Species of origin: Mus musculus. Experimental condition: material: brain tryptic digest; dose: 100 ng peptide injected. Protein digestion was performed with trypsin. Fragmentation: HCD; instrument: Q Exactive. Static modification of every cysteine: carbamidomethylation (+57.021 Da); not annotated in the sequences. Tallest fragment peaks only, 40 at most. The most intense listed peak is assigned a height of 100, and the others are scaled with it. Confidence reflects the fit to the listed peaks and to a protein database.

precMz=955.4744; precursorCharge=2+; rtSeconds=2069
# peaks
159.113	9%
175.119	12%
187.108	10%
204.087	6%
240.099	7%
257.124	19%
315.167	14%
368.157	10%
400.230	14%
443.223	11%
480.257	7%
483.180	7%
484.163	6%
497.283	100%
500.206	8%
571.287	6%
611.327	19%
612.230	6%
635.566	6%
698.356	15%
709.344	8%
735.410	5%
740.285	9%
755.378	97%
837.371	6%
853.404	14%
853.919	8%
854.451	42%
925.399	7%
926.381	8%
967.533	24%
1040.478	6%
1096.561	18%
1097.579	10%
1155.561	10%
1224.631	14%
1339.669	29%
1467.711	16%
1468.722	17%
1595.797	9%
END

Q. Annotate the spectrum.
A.
y1 +R 175.119
y3 +PQ 400.230
y4 +P 497.283
y5 +N 611.327
y6 +S 698.356
y7 +G 755.378
y8 +V 854.451
y9 +L 967.533
y10 +E 1096.561
y11 +Q 1224.631
y12 +D 1339.669
y13 +Q 1467.711
y14 +Q 1595.797
b2 +SV 187.108
b3 +Q 315.167
b4 +Q 443.223
b5 +Q 571.287
b10 1155.561
y4-NH3 480.257
y15-H2O++ 853.404
y15-NH3++ 853.919
b8-H2O 925.399
b8-NH3 926.381
a2 159.113
int(QQ) 257.124
int(QQQD) 500.206
y13 iso1 1468.722

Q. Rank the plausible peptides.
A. SVQQQDQELVGSNPPQR (very strong)